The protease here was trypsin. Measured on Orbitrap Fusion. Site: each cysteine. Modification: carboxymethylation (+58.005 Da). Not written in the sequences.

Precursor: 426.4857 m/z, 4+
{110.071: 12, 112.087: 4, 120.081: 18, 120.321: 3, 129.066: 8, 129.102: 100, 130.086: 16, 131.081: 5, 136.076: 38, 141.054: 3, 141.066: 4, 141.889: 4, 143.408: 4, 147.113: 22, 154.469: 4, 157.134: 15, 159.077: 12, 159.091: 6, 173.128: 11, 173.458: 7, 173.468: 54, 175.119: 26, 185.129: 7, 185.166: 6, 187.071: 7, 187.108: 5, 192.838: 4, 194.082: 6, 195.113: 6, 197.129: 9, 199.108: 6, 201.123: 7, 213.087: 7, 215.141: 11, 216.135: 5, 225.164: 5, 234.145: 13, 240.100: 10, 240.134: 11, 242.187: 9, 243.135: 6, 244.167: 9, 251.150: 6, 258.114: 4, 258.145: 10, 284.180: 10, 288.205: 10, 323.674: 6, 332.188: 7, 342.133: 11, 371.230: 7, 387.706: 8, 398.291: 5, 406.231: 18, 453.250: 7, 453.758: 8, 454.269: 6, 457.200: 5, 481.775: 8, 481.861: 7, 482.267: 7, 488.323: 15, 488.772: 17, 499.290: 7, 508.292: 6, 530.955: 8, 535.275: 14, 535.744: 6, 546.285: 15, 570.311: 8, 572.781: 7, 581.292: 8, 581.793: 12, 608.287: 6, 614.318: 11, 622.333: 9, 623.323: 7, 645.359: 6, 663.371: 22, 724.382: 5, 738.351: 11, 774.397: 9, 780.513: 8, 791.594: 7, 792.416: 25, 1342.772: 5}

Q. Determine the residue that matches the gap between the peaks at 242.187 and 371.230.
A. The separation is 129.043, consistent with glutamate (E) at residue mass 129.043.

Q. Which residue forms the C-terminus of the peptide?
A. Residue: lysine (K).

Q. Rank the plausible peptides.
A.
1) LKEQLDALEKETASK (0.99)

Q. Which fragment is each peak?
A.
147.113 → y1
234.145 → y2
406.231 → y4
535.275 → y5
663.371 → y6
332.188 → y6 2+
792.416 → y7
453.250 → y8 2+
488.772 → y9 2+
546.285 → y10 2+
242.187 → b2
371.230 → b3
499.290 → b4
129.102 → y1-H2O
130.086 → y1-NH3
216.135 → y2-H2O
645.359 → y6-H2O
323.674 → y6-NH3 2+
774.397 → y7-H2O
387.706 → y7-H2O 2+
482.267 → b4-NH3

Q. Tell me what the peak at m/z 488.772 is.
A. m/z 488.772 = y9 2+; the last 9 residues (ALEKETASK), charge 2+.